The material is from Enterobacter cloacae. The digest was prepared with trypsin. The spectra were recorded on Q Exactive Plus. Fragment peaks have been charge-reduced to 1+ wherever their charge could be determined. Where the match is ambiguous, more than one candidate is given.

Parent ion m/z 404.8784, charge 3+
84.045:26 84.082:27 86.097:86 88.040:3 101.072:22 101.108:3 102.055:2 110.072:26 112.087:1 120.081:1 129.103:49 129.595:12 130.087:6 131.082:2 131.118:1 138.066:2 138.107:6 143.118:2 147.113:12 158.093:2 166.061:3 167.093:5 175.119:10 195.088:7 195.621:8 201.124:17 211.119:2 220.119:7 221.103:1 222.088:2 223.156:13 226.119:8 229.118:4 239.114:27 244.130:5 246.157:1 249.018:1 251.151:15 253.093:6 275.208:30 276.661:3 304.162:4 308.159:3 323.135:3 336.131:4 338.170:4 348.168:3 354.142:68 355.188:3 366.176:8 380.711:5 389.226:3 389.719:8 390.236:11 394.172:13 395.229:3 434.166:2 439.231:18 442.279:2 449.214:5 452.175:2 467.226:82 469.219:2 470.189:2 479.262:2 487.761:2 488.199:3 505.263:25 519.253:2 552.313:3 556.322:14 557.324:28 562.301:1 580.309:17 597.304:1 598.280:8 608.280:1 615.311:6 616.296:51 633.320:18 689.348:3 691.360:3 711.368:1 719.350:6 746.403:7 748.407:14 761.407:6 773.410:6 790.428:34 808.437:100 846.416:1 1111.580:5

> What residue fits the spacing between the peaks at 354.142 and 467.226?
Taking the difference yields 113.084, in agreement with leucine or isoleucine (L/I), residue mass 113.084.

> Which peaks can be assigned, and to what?
imm(Q-NH3) 84.045, imm(K-NH3) 84.082, imm(L/I) 86.097, imm(D) 88.040, imm(Q) 101.072, imm(K) 101.108, imm(H) 110.072, y(1)-H2O 129.103, y(2)-NH3++ 129.595, y(1)-NH3 130.087, y(2)++ 138.107, y(1) 147.113, y(3)++ 195.621, internal DI-CO 201.124, a(2) 211.119, b(2)-H2O 221.103, internal DI 229.118, b(2) 239.114, y(4)-H2O++ 244.130, internal HD 253.093, y(2) 275.208, y(5)-H2O++ 308.159, b(3)-H2O 336.131, b(3) 354.142, internal HDI 366.176, y(3) 390.236, a(4) 439.231, b(4)-H2O 449.214, b(4) 467.226, internal HDIL 479.262, y(8)++ 487.761, y(4) 505.263, a(5) 552.313, b(5)-H2O 562.301, b(5) 580.309, y(5)-H2O 615.311, y(5)-NH3 616.296, y(5) 633.320, y(6) 746.403, y(9) 1111.580

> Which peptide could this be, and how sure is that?
THDILQDDKK
Estimated confidence: 99%
Could also be: none